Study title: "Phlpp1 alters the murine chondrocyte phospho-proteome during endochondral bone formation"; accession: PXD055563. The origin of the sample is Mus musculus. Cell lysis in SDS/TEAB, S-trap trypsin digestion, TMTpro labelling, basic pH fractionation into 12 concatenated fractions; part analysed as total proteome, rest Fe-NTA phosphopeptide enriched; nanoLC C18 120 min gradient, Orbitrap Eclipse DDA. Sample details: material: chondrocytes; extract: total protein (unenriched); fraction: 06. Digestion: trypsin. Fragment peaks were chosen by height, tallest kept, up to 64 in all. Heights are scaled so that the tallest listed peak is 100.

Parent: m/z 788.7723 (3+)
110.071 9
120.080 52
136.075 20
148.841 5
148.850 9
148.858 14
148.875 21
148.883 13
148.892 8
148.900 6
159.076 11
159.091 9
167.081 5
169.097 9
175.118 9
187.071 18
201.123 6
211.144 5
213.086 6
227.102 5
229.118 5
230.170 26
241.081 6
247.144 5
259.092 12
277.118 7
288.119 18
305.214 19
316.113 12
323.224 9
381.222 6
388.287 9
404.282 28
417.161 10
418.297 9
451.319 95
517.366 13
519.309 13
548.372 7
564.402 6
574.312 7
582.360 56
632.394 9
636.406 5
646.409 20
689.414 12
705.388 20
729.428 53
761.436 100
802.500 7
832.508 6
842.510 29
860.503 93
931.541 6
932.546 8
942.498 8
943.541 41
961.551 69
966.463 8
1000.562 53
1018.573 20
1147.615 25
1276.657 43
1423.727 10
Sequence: (tmtpro)-VLEDVTGEEFVLFMK(tmtpro)
Estimated confidence: almost certain, 99%
Modifications: a TMTpro tag on the N-terminus and a TMTpro tag on K15; Formula: C97[13C]14H176N18[15N]4O31S; Calculated mass: 2363.2944 Da; Precursor mass error: +0.3 ppm; From protein: Apoptosis inhibitor 5 (Api5, O35841); Position in protein: 182-196; Protein's organism: Mus musculus; Neutral mass: 2363.295 Da; Order not fixed by the main ion series: none
Identified fragments:
110.071 9 [unknown]
120.080 52 [imm. F]
136.075 20 [unknown]
148.841 5 [unknown]
148.850 9 [unknown]
148.858 14 [unknown]
148.875 21 [unknown]
148.883 13 [unknown]
148.892 8 [unknown]
148.900 6 [unknown]
159.076 11 [internal TG]
159.091 9 [unknown]
167.081 5 [unknown]
169.097 9 [unknown]
175.118 9 [unknown]
187.071 18 [internal GE]
201.123 6 [internal VT]
211.144 5 [unknown]
213.086 6 [unknown]
227.102 5 [unknown]
229.118 5 [unknown]
230.170 26 [unknown]
241.081 6 [internal EE-H2O]
247.144 5 [internal FV]
259.092 12 [internal EE]
277.118 7 [internal EF]
288.119 18 [internal TGE]
305.214 19 [cleaved tag]
316.113 12 [internal GEE]
323.224 9 [unknown]
381.222 6 [unknown]
388.287 9 [unknown]
404.282 28 [b(1)+]
417.161 10 [internal TGEE]
418.297 9 [unknown]
451.319 95 [y(1)+]
517.366 13 [b(2)+]
519.309 13 [unknown]
548.372 7 [unknown]
564.402 6 [unknown]
574.312 7 [unknown]
582.360 56 [y(2)+]
632.394 9 [unknown]
636.406 5 [unknown]
646.409 20 [b(3)+]
689.414 12 [unknown]
705.388 20 [unknown]
729.428 53 [y(3)+]
761.436 100 [b(4)+]
802.500 7 [unknown]
832.508 6 [a(5)+]
842.510 29 [y(4)+]
860.503 93 [b(5)+]
931.541 6 [unknown]
932.546 8 [unknown]
942.498 8 [unknown]
943.541 41 [b(6)-H2O+]
961.551 69 [b(6)+]
966.463 8 [unknown]
1000.562 53 [b(7)-H2O+]
1018.573 20 [b(7)+]
1147.615 25 [b(8)+]
1276.657 43 [b(9)+]
1423.727 10 [b(10)+]